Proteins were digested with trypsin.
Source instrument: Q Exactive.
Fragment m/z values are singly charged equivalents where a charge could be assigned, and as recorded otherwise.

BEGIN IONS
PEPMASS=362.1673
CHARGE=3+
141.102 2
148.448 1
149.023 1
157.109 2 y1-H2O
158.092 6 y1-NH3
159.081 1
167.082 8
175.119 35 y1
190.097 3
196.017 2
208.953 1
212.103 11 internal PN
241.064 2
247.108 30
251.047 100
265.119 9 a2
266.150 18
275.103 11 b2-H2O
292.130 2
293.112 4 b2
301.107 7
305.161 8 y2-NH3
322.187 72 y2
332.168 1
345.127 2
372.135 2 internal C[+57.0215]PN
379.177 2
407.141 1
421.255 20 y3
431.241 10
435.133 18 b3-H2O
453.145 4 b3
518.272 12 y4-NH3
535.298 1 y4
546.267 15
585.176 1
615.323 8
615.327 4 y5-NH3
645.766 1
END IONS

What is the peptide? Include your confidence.
* EYC[+57.0215]PNVFR [99%]

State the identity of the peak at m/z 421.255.
That peak, m/z 421.255, is y3: the last 3 residues (VFR), charge 1+.